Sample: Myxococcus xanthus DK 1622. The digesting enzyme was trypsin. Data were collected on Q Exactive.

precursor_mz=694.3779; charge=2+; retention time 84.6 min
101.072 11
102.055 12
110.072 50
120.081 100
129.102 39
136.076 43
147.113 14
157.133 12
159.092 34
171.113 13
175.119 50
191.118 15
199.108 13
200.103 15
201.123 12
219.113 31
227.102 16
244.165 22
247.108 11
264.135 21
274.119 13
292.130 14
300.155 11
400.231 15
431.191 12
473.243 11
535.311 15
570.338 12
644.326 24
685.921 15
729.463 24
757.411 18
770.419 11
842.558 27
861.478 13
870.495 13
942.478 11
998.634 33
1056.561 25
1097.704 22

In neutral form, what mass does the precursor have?
Neutral mass = 2 × (m/z − 1.00728) = 1386.741 Da.

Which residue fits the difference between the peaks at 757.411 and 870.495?
Difference 113.084, in line with leucine or isoleucine (L/I) (residue mass 113.084).

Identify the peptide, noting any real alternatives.
FALGELLFHQGR 99%

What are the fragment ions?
{"175.119": "y1", "644.326": "y5", "757.411": "y6", "870.495": "y7", "1056.561": "y9", "219.113": "b2", "191.118": "a2", "300.155": "int. LGE", "101.072": "immonium Q", "102.055": "immonium E", "110.072": "immonium H", "120.081": "immonium F"}

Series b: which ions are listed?
b2.

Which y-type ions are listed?
y1, y5, y6, y7 and y9.

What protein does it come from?
Tetratricopeptide repeat protein (MXAN_7338, Q1CVX2), residues 47 to 58.

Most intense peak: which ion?
m/z 120.081, ion immonium F, the immonium ion of phenylalanine.